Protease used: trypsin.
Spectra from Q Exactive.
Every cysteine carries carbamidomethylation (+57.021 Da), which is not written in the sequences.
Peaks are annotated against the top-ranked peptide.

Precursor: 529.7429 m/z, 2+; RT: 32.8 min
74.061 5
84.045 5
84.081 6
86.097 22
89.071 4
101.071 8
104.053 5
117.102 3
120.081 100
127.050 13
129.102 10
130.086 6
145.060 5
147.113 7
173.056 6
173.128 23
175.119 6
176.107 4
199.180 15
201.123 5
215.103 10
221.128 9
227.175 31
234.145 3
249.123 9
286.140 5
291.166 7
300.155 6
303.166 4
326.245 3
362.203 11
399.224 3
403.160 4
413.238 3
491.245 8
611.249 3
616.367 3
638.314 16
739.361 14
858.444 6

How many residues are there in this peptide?
It has 10 residues.

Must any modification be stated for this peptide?
The answer is no.

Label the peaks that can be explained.
147.113 is y1 +K, 234.145 is y2 +S, 291.166 is y3 +G, 362.203 is y4 +A, 491.245 is y5 +E, 638.314 is y6 +F, 739.361 is y7 +T, 173.056 is b2 +GD, 129.102 is y1-H2O, 130.086 is y1-NH3, 403.160 is b4-H2O, 145.060 is a2, 221.128 is int(FT-CO), 249.123 is int(FT), 74.061 is immonium T, 84.045 is immonium E-H2O, 84.081 is immonium K-NH3, 120.081 is immonium F

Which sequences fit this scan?
1. GDFTFEAGSK 0.99

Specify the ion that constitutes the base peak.
That's immonium F at m/z 120.081, in other words the immonium ion of phenylalanine.

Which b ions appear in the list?
b2.

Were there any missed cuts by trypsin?
Zero missed sites.